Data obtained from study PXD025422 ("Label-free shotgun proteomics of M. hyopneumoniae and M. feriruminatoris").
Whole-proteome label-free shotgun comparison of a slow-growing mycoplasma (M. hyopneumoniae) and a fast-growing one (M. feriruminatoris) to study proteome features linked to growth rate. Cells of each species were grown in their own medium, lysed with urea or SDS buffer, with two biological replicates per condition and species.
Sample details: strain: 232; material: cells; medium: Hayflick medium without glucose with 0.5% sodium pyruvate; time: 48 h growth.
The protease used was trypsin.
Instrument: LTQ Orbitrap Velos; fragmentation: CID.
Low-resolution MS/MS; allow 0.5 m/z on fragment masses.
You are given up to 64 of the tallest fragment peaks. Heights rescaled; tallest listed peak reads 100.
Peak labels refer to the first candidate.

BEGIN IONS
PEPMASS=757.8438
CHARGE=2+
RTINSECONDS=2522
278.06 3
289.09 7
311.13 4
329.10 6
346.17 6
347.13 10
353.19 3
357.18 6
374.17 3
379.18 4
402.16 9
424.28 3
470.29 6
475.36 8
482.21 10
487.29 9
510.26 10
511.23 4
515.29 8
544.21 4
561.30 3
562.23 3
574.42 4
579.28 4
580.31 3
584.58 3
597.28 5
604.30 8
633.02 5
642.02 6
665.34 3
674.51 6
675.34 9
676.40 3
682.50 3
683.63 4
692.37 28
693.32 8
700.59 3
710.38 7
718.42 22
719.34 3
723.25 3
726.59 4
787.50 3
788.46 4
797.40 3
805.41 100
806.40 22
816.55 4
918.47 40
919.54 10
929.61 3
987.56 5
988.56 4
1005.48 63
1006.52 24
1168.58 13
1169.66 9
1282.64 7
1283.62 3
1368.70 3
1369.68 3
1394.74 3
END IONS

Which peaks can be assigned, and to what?
mz,ion
346.17,y3
347.13,b3
475.36,y4
482.21,a4
510.26,b4
511.23,b4 M+1
579.28,b5-H2O
597.28,b5
604.30,y5
642.02,y11++
692.37,b6-H2O or y12++
710.38,b6
718.42,y6
719.34,y6 M+1
788.46,y7-NH3
797.40,b7
805.41,y7
806.40,y7 M+1
918.47,y8
919.54,y8 M+1
987.56,y9-H2O
1005.48,y9
1006.52,y9 M+1
1168.58,y10
1169.66,y10 M+1
1282.64,y11
1283.62,y11 M+1
1368.70,b12
1369.68,b12 M+1

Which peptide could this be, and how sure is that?
1. MTNYSISNEEAQK 99%

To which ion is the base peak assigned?
Peak at m/z 805.41, assigned y7: the last 7 residues (SNEEAQK), charge 1+.

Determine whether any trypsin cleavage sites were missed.
It has none.

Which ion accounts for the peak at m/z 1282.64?
The peak at m/z 1282.64 is the ion y11, which here means the last 11 residues (NYSISNEEAQK), charge 1+.